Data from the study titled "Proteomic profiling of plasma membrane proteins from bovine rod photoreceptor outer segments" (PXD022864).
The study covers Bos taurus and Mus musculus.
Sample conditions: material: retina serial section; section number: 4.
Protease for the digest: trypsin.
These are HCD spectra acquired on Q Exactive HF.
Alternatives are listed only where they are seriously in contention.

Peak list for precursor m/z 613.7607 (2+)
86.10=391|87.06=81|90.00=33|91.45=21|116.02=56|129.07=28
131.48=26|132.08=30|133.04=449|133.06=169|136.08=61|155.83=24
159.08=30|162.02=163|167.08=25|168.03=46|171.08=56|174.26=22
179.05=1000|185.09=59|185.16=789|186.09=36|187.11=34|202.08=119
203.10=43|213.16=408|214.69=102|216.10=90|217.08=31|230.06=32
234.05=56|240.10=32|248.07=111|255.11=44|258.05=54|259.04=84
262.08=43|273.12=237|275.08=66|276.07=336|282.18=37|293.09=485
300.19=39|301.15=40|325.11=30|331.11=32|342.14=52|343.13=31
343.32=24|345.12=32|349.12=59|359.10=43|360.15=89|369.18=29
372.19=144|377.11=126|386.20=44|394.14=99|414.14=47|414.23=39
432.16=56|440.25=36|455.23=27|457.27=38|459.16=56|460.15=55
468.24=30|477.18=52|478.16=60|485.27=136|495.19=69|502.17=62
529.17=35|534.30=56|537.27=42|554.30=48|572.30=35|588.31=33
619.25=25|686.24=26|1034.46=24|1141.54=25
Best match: IVSNASC(+57.02)TTNC(+57.02) (very strong, 99%)
Modifications: carbamidomethylation on C7 and carbamidomethylation on C11
Chemical formula: C46H79N15O20S2
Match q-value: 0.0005
Cleavage: one end was not made by the enzyme
Assigned peaks:
179.05 y_1
293.09 y_2
394.14 y_3
495.19 y_4
213.16 b_2
300.19 b_3
414.23 b_4
485.27 b_5
572.30 b_6
275.08 y_2-H2O
276.07 y_2-NH3
377.11 y_3-NH3
477.18 y_4-H2O
478.16 y_4-NH3
282.18 b_3-H2O
468.24 b_5-NH3
185.16 a_2
457.27 a_5
159.08 internal AS
185.09 internal TT-H2O
186.09 internal NA
187.11 internal VS
202.08 internal SN
203.10 internal TT
216.10 internal TN
230.06 internal SC(+57.02)-H2O
248.07 internal SC(+57.02)
255.11 internal SNA-H2O
262.08 internal C(+57.02)T
273.12 internal SNA
301.15 internal VSN
331.11 internal SC(+57.02)T-H2O
349.12 internal SC(+57.02)T
360.15 internal SNAS
372.19 internal VSNA
86.10 imm L/I
87.06 imm N
133.04 imm C(cam)